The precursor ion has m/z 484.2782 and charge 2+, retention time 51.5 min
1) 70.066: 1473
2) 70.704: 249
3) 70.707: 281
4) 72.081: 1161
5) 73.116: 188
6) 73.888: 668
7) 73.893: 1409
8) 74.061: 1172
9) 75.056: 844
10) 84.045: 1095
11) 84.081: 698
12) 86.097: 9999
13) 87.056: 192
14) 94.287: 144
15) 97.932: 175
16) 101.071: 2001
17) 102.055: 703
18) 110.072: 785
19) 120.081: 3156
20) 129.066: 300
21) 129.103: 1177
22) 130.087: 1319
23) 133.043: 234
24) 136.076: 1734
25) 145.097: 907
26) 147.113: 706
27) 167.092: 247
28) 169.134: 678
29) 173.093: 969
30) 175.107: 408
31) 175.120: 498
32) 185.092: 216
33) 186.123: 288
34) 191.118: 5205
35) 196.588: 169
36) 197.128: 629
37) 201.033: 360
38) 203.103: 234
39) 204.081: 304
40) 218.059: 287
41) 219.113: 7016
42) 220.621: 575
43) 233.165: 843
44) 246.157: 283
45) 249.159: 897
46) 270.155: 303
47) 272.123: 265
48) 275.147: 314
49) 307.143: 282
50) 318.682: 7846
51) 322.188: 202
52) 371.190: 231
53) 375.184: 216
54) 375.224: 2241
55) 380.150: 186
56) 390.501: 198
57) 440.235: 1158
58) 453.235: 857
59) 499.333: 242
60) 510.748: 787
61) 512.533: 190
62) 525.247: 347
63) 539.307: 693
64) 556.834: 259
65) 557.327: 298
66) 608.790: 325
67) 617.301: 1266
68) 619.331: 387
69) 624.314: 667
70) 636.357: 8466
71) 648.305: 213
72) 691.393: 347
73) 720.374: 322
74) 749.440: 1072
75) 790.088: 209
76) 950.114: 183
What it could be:
  AFLPVH(cam)AR (confidence 90%)
Chemical formula: C45H70N14O10 | Monoisotopic mass: 966.5399 Da | Precursor mass error: +2.0 ppm | Bond coverage: 6 of 7 | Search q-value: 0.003 | Protein: Vitellogenin (NEMVEDRAFT_v1g205229, A7S177) | Position in protein: 901-908 | Protein's organism: Nematostella vectensis | Precursor neutral mass: 966.542 Da | Order not fixed by the main ion series: A1-F2
Explained peaks:
- 70.07: immonium P
- 72.08: immonium V
- 86.10: immonium L/I
- 110.07: immonium H
- 120.08: immonium F
- 169.13: internal-PV-CO
- 175.12: y1
- 191.12: a2
- 197.13: internal-PV
- 219.11: b2
- 246.16: y2
- 270.16: y4++
- 318.68: y5++
- 375.22: y6++
- 440.24: y3
- 539.31: y4
- 619.33: y5-NH3
- 636.36: y5
- 749.44: y6

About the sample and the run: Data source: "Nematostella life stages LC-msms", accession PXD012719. Species of origin: Nematostella vectensis. Cleavage enzyme: trypsin. The instrument in this experiment was Q Exactive; ions were fragmented by HCD.